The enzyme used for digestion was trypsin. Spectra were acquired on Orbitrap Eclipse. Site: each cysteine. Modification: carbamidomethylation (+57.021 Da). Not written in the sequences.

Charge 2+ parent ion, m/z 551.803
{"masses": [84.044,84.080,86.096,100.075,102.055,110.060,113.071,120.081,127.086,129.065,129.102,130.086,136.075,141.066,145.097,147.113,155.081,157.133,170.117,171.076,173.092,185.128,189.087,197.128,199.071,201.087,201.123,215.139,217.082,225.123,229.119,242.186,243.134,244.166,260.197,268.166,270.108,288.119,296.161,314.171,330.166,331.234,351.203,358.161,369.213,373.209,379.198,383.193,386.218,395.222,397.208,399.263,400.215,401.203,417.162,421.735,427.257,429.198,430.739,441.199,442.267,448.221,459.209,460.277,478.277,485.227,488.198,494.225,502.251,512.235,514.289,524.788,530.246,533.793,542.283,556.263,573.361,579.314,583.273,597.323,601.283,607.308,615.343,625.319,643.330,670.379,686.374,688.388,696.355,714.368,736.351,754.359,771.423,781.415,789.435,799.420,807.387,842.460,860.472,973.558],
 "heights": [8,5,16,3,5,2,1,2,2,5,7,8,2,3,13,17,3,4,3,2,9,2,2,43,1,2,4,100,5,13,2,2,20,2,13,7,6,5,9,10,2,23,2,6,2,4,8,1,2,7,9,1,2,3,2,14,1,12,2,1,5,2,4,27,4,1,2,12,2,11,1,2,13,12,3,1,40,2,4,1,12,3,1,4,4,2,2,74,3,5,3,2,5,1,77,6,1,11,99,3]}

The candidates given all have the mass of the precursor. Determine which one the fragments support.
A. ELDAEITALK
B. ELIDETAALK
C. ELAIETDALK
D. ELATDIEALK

D, peptide ELATDIEALK.

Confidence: very strong, 99%
Assignments:
- 84.044: imm(E-H2O)
- 84.080: imm(K-NH3)
- 86.096: imm(L/I)
- 102.055: a1
- 129.102: y1-H2O
- 130.086: y1-NH3
- 145.097: internal AT-CO
- 147.113: y1
- 155.081: internal AT-H2O
- 157.133: internal LA-CO
- 173.092: internal AT
- 185.128: internal LA
- 189.087: internal TD-CO
- 199.071: internal TD-H2O
- 201.087: internal EA
- 201.123: internal DI-CO
- 215.139: a2
- 217.082: internal TD
- 225.123: b2-H2O
- 229.119: internal DI
- 242.186: y2-H2O
- 243.134: b2
- 260.197: y2
- 270.108: internal ATD-H2O
- 288.119: internal ATD
- 296.161: b3-H2O
- 314.171: b3
- 330.166: internal TDI
- 331.234: y3
- 358.161: internal DIE
- 386.218: y7-H2O^2+
- 395.222: y7^2+
- 397.208: b4-H2O
- 401.203: internal LATD
- 421.735: y8-H2O^2+
- 427.257: internal IEAL
- 429.198: internal DIEA
- 430.739: y8^2+
- 442.267: y4-H2O
- 459.209: internal TDIE
- 460.277: y4
- 478.277: y9-H2O^2+
- 502.251: a5
- 512.235: b5-H2O
- 530.246: b5
- 573.361: y5
- 625.319: b6-H2O
- 643.330: b6
- 670.379: y6-H2O
- 688.388: y6
- 754.359: b7-H2O
- 771.423: y7-H2O
- 789.435: y7
- 842.460: y8-H2O
- 860.472: y8
- 973.558: y9